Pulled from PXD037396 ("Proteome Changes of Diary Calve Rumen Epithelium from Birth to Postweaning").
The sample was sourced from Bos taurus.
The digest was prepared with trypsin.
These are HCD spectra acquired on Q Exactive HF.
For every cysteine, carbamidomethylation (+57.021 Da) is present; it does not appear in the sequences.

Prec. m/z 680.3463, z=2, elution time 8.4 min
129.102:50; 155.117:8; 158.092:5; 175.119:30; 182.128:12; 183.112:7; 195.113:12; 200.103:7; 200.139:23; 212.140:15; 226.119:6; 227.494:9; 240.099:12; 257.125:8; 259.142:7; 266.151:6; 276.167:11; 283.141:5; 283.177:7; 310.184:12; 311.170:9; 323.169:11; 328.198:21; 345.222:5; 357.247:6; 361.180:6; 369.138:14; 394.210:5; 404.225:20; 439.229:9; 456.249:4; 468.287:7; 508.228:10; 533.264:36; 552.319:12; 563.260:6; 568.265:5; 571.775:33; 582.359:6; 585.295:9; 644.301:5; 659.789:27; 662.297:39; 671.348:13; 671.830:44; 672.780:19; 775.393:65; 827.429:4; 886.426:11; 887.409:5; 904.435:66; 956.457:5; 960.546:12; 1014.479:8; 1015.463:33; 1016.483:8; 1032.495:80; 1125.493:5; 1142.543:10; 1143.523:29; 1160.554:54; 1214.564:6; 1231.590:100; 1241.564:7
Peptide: KAQQELEEQTR
Estimated confidence: confident, 99%
Runners-up: none found
Mods: none | Error: -0.7 ppm | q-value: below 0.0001 | Precursor neutral mass: 1358.678 Da | Residues whose order the peaks leave open: L6-E7
Annotated peaks:
158.092 y1-NH3
175.119 y1
182.128 b2-H2O
183.112 b2-NH3
200.103 AQ internal
200.139 b2
257.125 QQ internal
259.142 y2-NH3
276.167 y2
310.184 b3-H2O
311.170 b3-NH3
328.198 b3
404.225 y3
439.229 b4-NH3
456.249 b4
533.264 y4
568.265 b5-NH3
571.775 y9-H2O^2+
585.295 b5
644.301 y5-H2O
671.348 precursor-H2O^2+
671.830 precursor-NH3^2+
775.393 y6
827.429 b7
886.426 y7-H2O
887.409 y7-NH3
904.435 y7
956.457 b8
1014.479 y8-H2O
1015.463 y8-NH3
1032.495 y8
1142.543 y9-H2O
1143.523 y9-NH3
1160.554 y9
1214.564 y10-NH3
1231.590 y10